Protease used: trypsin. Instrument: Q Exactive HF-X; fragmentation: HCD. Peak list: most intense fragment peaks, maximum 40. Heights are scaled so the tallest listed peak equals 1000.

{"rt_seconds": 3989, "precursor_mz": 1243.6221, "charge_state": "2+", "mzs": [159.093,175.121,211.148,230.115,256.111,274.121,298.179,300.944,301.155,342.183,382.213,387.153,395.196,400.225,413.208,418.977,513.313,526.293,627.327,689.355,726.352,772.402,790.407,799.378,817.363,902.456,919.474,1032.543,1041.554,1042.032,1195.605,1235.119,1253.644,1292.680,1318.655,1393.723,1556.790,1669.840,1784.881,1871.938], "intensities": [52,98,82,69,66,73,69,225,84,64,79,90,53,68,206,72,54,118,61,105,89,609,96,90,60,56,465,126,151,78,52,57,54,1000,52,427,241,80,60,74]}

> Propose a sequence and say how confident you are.
#1 WSMPLSDLYTPYIFPSENGLR (prob. 99%)

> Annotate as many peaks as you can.
159.09 is W immonium | 175.12 is y_1 | 211.15 is int. PL | 256.11 is b_2-H2O | 274.12 is b_2 | 298.18 is int. PLS | 387.15 is b_3-H2O | 413.21 is int. PLSD | 526.29 is int. PLSDL | 689.36 is int. PLSDLY | 772.40 is y_7 | 817.36 is b_7 | 919.47 is y_8 | 1235.12 is prec-NH3 2+ | 1292.68 is y_11 | 1393.72 is y_12 | 1556.79 is y_13 | 1871.94 is y_16

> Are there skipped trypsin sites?
Zero missed sites.

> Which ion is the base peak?
m/z 1292.680 corresponds to y_11, i.e. the last 11 residues (PYIFPSENGLR), charge 1+.

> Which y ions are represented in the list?
y1, y7, y8, y11, y12, y13 and y16.

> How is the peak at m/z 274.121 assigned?
The annotation at m/z 274.121 is b_2, which stands for the first 2 residues (WS), charge 1+.